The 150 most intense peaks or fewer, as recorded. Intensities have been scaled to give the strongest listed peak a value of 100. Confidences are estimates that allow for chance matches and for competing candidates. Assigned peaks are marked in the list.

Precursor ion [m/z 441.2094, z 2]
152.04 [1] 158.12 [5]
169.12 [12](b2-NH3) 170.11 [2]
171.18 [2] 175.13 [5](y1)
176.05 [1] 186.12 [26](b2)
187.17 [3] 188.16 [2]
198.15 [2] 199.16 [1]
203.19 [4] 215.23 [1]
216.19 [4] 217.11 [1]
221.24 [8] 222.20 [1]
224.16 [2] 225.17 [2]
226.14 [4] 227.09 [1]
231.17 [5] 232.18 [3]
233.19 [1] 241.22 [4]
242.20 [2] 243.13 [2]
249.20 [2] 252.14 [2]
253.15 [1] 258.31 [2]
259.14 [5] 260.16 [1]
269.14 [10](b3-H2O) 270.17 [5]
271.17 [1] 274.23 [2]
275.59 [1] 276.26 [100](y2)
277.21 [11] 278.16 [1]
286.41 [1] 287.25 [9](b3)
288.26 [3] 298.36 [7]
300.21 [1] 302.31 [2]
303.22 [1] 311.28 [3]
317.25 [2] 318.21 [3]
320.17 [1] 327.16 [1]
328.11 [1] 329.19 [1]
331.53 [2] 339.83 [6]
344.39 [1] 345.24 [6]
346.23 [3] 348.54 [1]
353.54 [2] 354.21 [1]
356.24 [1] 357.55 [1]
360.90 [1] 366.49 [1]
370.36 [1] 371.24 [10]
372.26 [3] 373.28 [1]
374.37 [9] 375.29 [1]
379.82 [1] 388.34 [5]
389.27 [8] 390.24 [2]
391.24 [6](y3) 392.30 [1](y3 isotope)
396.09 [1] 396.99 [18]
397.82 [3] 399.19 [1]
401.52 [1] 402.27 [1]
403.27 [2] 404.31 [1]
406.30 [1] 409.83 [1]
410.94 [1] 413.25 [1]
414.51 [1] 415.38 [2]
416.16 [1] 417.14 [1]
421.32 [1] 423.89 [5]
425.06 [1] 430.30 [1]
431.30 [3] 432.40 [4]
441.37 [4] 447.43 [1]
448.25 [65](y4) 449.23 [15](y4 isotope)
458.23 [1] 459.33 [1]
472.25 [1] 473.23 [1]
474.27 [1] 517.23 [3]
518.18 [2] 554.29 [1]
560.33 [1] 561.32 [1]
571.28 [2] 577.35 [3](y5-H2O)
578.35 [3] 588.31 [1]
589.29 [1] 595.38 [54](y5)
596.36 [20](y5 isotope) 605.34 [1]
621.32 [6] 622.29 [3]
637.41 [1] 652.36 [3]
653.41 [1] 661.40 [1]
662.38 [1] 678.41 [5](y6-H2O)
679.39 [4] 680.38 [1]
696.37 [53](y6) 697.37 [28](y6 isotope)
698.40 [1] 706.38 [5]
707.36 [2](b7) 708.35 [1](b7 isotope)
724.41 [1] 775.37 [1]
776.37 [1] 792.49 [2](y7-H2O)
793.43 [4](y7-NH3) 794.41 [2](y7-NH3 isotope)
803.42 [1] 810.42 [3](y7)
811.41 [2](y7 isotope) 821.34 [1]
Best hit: ANTFGDTR, probability 99%
Mods: none; Molecular formula: C36H56N12O14; Calculated mass: 880.4039 Da; Precursor error: +0.4 ppm; Matched intensity: 59%; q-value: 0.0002; Precursor neutral mass: 880.404 Da

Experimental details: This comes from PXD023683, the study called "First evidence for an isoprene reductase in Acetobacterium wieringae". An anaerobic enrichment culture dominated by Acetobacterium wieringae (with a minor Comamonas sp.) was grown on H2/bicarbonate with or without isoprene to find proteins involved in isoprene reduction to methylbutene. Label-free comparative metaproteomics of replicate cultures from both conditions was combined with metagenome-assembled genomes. Sample details: organism: enrichment culture (Acetobacterium wieringae and Comamonas sp.); material: cells; medium: H2/bicarbonate minimal medium; treatment: isoprene; time: 10 days. Digestion: trypsin. Instrument: Orbitrap Fusion Lumos; fragmentation: HCD. Expect fragment mass errors of up to 0.5 m/z.